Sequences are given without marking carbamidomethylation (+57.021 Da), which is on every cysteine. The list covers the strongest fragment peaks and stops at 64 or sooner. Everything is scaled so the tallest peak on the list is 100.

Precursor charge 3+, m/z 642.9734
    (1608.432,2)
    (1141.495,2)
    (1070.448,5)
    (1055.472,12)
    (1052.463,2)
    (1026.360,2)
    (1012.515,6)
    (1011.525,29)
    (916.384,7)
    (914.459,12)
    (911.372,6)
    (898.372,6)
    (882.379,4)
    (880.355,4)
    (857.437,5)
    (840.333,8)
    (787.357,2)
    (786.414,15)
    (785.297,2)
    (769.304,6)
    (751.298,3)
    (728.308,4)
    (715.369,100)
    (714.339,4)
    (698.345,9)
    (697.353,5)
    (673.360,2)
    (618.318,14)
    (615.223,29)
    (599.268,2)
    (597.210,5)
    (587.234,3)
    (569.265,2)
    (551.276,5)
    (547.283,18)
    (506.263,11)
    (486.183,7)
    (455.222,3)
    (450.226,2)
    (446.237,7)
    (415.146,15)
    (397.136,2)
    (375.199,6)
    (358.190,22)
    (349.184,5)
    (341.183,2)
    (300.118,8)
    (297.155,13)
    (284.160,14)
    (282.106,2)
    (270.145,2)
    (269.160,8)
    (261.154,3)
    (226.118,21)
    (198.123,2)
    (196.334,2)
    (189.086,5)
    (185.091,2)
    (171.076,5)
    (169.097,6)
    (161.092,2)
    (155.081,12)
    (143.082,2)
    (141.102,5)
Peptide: STLPSDDAEPGAAPATANNK
Match confidence: 99%
PTMs: none | Elemental formula: C79H127N23O33 | Precursor mass error: +0.9 ppm | Explained intensity: 82% | Backbone bonds with an ion: 12 of 19 | Protein: Phosphatidylinositol transfer protein SFH5 (SMACR_03640, A0A8S8ZAY3) | Neutral mass: 1925.898 Da
Fragment ions:
m/z 141.102: int(AP-28)
m/z 143.082: int(AA)
m/z 155.081: int(PG)
m/z 161.092: a2
m/z 169.097: int(AP)
m/z 171.076: b2-18
m/z 185.091: int(PS)
m/z 189.086: b2
m/z 226.118: int(PGA)
m/z 261.154: y2
m/z 270.145: int(PAT)
m/z 282.106: int(PSD-18)
m/z 284.160: b3-18
m/z 297.155: int(PGAA)
m/z 300.118: int(PSD)
m/z 341.183: int(APAT)
m/z 349.184: y7-18^2
m/z 358.190: y7^2
m/z 375.199: y3
m/z 415.146: int(PSDD)
m/z 446.237: y4
m/z 455.222: int(PATAN)
m/z 486.183: int(PSDDA)
m/z 506.263: y11^2
m/z 547.283: y5
m/z 569.265: int(PATANN)
m/z 615.223: int(PSDDAE)
m/z 618.318: y6
m/z 697.353: y7-18
m/z 698.345: y7-17
m/z 715.369: y7
m/z 786.414: y8
m/z 787.357: b8
m/z 857.437: y9
m/z 898.372: b9-18
m/z 914.459: y10
m/z 916.384: b9
m/z 1011.525: y11
m/z 1052.463: b11-18
m/z 1070.448: b11
m/z 1141.495: b12

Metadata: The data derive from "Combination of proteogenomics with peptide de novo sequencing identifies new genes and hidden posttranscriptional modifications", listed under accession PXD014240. Organism of origin: Sordaria macrospora. Conditions of this sample: strain: R19027 (wild type); genotype: wild type; genome: PRJNA391581; material: mycelium; time: 7 days; medium: BMM liquid medium; method: trypsin digestion, pH 8. Proteins were cut into peptides with trypsin.